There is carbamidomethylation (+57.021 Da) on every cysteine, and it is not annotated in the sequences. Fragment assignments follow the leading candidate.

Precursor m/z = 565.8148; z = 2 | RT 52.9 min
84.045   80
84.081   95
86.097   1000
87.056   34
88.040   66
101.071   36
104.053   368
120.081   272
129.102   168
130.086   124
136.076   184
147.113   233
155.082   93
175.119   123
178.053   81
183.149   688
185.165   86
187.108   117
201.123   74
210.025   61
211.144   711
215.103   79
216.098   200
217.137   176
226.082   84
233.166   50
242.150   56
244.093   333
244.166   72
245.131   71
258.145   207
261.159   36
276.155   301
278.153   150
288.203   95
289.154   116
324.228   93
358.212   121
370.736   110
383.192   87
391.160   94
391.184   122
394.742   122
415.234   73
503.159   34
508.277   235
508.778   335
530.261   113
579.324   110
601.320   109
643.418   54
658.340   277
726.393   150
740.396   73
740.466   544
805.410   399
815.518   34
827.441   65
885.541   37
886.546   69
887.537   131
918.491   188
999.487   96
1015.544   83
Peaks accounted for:
175.119: y1 +R
288.203: y2 +L
643.418: y5 +LIE
740.466: y6 +P
370.736: y6^2
887.537: y7 +F
244.093: b2 +NE
391.160: b3 +F
226.082: b2-18
87.056: a1
216.098: a2
324.228: int. PLI
358.212: int. FPL
84.045: imm. E-18
86.097: imm. L/I
120.081: imm. F
Leading candidate: NEFPLIELR
Confidence: near certain
Modified residues: none
Chemical formula: C52H83N13O15
Error: +1.7 ppm
Share of listed intensity explained: 32%
Protein match: A-adding tRNA nucleotidyltransferase (sll1253, P74081)
Organism: Synechocystis sp.
Precursor neutral mass: 1129.615 Da

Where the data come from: The analysed material came from Synechocystis sp. PCC 6803 substr. GT-I. The sample: strain: PCC 6803 substrain GT-I; material: cells; medium: BG-11; setting: turbidostat photobioreactor, artificial day-night light regime, 7% CO2. The digest was prepared with trypsin. The instrument in this experiment was Q Exactive HF; ions were fragmented by HCD.